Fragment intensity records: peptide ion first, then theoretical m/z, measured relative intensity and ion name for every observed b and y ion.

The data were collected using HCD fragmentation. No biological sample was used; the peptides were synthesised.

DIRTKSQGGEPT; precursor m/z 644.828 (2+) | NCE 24
120.07 | 1 = y1
217.12 | 100 = y2
346.16 | 2 = y3
385.22 | 4 = b3
460.20 | 2 = y5
486.27 | 1 = b4
530.77 | 4 = y10^2+
536.77 | 43 = b10^2+
585.30 | 21 = b11^2+
587.31 | 80 = y11^2+
588.26 | 2 = y6
614.36 | 9 = b5
675.29 | 3 = y7
701.39 | 2 = b6
829.45 | 4 = b7
886.47 | 1 = b8
904.44 | 1 = y9
943.50 | 3 = b9
1072.54 | 51 = b10

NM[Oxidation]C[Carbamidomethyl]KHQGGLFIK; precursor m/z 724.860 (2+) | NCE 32
147.11 | 100 = y1
260.20 | 79 = y2
262.09 | 63 = b2
407.27 | 37 = y3
521.73 | 30 = b9^2+
577.37 | 15 = y5
594.32 | 39 = y10^2+
595.27 | 68 = b10^2+
634.39 | 57 = y6
667.84 | 24 = y11^2+
762.45 | 41 = y7
815.33 | 21 = b6
899.51 | 95 = y8
1027.60 | 25 = y9
1042.46 | 21 = b9
1187.64 | 37 = y10

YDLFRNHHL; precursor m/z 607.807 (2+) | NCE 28
269.16 | 50 = y2
279.10 | 8 = b2
392.18 | 4 = b3
406.22 | 4 = y3
412.22 | 9 = y6^2+
468.76 | 36 = y7^2+
473.73 | 4 = b7^2+
520.26 | 10 = y4
526.28 | 8 = y8^2+
542.26 | 55 = b8^2+
676.36 | 5 = y5
695.35 | 3 = b5
809.39 | 8 = b6
823.43 | 9 = y6
936.52 | 6 = y7
946.45 | 100 = b7
1051.54 | 4 = y8
1083.51 | 2 = b8

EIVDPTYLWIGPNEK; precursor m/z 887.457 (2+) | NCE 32
147.11 | 2 = y1
243.13 | 51 = b2
276.16 | 3 = y2
342.20 | 3 = b3
390.20 | 2 = y3
457.23 | 6 = b4
487.25 | 26 = y4
544.27 | 100 = y5
657.36 | 41 = y6
659.35 | 11 = y11^2+
818.39 | 2 = b7
843.44 | 43 = y7
931.48 | 2 = b8
956.52 | 25 = y8
1119.58 | 15 = y9
1220.63 | 9 = y10
1317.68 | 43 = y11
1432.71 | 15 = y12
1531.78 | 7 = y13

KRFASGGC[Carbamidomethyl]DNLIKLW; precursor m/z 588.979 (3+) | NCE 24
205.10 | 87 = y1
285.20 | 3 = b2
295.67 | 1 = b5^2+
318.18 | 54 = y2
324.18 | 2 = b6^2+
336.73 | 2 = y5^2+
352.70 | 5 = b7^2+
393.75 | 2 = y6^2+
432.71 | 25 = b8^2+
446.28 | 48 = y3
451.26 | 3 = y7^2+
490.22 | 62 = b9^2+
503.31 | 2 = b4
531.28 | 6 = y8^2+
547.25 | 57 = b10^2+
559.36 | 77 = y4
603.79 | 100 = b11^2+
647.36 | 5 = b6
660.33 | 63 = b12^2+
672.44 | 15 = y5
704.38 | 8 = b7
724.38 | 47 = b13^2+
780.92 | 79 = b14^2+
786.49 | 12 = y6
818.92 | 3 = y14^2+
864.41 | 2 = b8
901.51 | 10 = y7
979.44 | 4 = b9
1093.48 | 3 = b10
1206.57 | 2 = b11

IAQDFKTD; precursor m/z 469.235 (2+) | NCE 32
134.04 | 15 = y1
185.13 | 90 = b2
235.09 | 21 = y2
363.19 | 83 = y3
510.26 | 81 = y4
625.28 | 73 = y5
753.34 | 44 = y6
824.38 | 100 = y7

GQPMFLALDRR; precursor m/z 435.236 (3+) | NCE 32
166.11 | 5 = y2^2+
175.12 | 24 = y1
186.09 | 23 = b2
315.69 | 3 = y5^2+
331.22 | 25 = y2
372.23 | 7 = y6^2+
445.76 | 31 = y7^2+
511.28 | 36 = y8^2+
559.33 | 2 = y4
559.81 | 100 = y9^2+
630.37 | 4 = y5
743.45 | 2 = y6
890.52 | 4 = y7
1021.56 | 1 = y8

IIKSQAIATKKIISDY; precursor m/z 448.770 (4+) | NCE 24
182.08 | 38 = y1
227.18 | 7 = b2
297.11 | 7 = y2
321.20 | 3 = b6^2+
377.74 | 2 = b7^2+
384.14 | 3 = y3
499.32 | 1 = b14^3+
519.80 | 5 = y9^2+
522.63 | 37 = y14^3+
537.67 | 55 = b15^3+
560.33 | 100 = y15^3+
576.34 | 3 = y10^2+
591.88 | 3 = b11^2+
611.86 | 2 = y11^2+
641.40 | 7 = b6
648.42 | 3 = b12^2+
719.40 | 15 = y13^2+
738.40 | 1 = y6
783.45 | 4 = y14^2+